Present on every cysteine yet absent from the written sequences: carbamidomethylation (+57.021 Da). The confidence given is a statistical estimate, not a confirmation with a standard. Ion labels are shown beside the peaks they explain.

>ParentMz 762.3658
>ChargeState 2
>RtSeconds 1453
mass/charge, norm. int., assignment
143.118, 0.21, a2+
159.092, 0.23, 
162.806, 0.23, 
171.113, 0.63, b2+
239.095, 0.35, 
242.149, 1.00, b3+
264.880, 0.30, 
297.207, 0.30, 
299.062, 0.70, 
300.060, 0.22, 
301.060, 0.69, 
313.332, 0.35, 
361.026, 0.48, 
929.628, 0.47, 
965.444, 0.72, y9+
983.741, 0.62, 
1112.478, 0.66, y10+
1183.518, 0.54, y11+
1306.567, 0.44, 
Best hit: AVAVAM(ox)DTTETGDVK
Match probability: 0.90
Formula: C62H106N16O26S; Calculated mass: 1522.7185 Da; Precursor error: -0.9 ppm; Matched intensity: 41%; Residues whose order the peaks leave open: A1-V2, D7-K15

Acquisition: Taxonomy: Arabidopsis thaliana. The study maps the protein interaction landscape of the plant SnRK1 kinase complex in Arabidopsis. This part holds affinity purification–mass spectrometry runs of GSrhino-tagged SnRK1 subunits and interactors, expressed in cell cultures or seedlings, with some experiments using DSP cross-linking or digitonin. GSrhino tag affinity purification on IgG magnetic beads from total protein extracts (some with DSP cross-linking or digitonin, or TAP), on-bead or in-solution Trypsin/Lys-C digestion, label-free LC-MS/MS on LTQ Orbitrap Velos or Q Exactive. Proteolytic enzyme: trypsin.